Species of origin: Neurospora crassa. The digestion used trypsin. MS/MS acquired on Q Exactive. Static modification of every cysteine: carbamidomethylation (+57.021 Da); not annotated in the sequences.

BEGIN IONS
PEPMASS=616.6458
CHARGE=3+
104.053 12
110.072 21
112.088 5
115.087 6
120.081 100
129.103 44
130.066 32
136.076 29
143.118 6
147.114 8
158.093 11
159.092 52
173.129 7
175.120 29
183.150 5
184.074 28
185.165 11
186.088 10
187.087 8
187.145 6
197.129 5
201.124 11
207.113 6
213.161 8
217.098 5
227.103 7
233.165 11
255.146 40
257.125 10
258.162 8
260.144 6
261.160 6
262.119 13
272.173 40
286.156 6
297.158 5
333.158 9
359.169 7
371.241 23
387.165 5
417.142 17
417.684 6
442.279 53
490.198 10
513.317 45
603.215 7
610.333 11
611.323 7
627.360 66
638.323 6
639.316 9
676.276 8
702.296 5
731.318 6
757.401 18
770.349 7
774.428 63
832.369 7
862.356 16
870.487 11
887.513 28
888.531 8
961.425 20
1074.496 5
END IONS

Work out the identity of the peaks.
175.120	y1 +R
272.173	y2 +P
371.241	y3 +V
442.279	y4 +A
513.317	y5 +A
627.360	y6 +N
774.428	y7 +F
887.513	y8 +I
260.144	b2 +MK
490.198	b4 +DD
676.276	b5 +W
862.356	b6 +W
961.425	b7 +V
158.093	y1-NH3
255.146	y2-NH3
610.333	y6-NH3
757.401	y7-NH3
870.487	y8-NH3
185.165	internal VI-CO
186.088	internal NA
197.129	internal VP
213.161	internal VI
233.165	internal IF-CO
257.125	internal NAA
258.162	internal WV-CO
261.160	internal IF
262.119	internal FN
286.156	internal WV
333.158	internal FNA
417.142	internal DDW
104.053	imm(M)
112.088	imm(R-NH3)
120.081	imm(F)
159.092	imm(W)

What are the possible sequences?
- MKDDWWVIFNAAVPR (0.98)

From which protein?
Transcriptional repressor rco-1 (rco-1, P78706), residues 270 to 284.